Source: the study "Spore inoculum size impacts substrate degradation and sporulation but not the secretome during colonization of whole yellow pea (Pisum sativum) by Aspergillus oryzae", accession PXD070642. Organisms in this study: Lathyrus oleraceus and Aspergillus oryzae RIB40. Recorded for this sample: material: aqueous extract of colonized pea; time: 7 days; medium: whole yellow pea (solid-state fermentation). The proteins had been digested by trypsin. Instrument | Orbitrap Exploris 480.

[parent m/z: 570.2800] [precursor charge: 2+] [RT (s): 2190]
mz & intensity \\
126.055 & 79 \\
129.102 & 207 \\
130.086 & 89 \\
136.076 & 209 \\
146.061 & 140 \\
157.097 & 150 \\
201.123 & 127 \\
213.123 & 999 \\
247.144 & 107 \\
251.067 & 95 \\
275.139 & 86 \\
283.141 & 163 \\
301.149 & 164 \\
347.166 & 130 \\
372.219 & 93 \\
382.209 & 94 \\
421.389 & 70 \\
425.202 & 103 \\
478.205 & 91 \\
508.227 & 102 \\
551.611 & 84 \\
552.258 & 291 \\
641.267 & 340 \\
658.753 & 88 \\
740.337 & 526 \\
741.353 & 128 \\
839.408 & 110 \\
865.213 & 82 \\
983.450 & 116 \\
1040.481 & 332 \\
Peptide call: VGGSVVYMGDR
Chance of being right: 0.99
Competing matches: none found
Modifications: none; Calculated monoisotopic mass: 1138.5441 Da; Precursor mass error: +1.2 ppm; Explained intensity: 49%; Cleavages seen: 7 of 10; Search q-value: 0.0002; Organism: Aspergillus oryzae; Residues the ladder does not order: G3-S4, G9-R11
Identified fragments: y6 (740.337), y5 (641.267), y10 (1040.481), imm. Y (136.076), a2 (129.102), b4 (301.149), b4-H2O (283.141), b2 (157.097), y3 (347.166), y9 (983.450), y7 (839.408), b5-H2O (382.209), y4 (478.205)